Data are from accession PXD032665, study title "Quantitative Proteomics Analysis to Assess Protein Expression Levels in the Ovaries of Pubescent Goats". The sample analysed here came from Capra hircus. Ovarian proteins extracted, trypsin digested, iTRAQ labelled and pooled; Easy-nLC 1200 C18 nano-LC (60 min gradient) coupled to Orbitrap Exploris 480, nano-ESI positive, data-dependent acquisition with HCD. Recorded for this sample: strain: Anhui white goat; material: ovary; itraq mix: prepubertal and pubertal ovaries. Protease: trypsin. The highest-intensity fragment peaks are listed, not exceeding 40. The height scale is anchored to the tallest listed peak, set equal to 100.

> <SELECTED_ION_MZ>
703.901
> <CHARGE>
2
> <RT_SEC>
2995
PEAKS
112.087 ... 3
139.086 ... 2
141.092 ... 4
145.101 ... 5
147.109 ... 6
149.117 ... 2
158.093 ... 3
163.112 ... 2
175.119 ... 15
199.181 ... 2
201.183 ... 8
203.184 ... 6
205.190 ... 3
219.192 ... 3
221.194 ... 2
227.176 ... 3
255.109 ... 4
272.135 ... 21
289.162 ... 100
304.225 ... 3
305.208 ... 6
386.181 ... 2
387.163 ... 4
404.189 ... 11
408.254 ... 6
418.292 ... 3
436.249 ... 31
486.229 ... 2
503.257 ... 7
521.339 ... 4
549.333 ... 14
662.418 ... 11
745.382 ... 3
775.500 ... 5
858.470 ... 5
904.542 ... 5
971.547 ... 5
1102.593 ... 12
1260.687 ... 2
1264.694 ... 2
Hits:
- (+304.21)-MILLEVN(+0.98)NR	0.98
PTMs: an iTRAQ 8-plex tag on the N-terminus and deamidation on N7; Theoretical neutral mass: 1405.7906 Da; Backbone bonds with an ion: 8 of 8; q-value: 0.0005
Peak labels: 289.162 y2, 436.249 b1, 272.135 y2-NH3, 175.119 y1, 549.333 b2, 404.189 y3, 662.418 b3, 503.257 y4, 408.254 a1, 971.547 y8, 858.470 y7, 775.500 b4, 904.542 b5, 387.163 y3-NH3, 521.339 a2, 158.093 y1-NH3, 227.176 int. IL, 745.382 y6, 112.087 immonium R-NH3, 486.229 y4-NH3, 199.181 int. IL-CO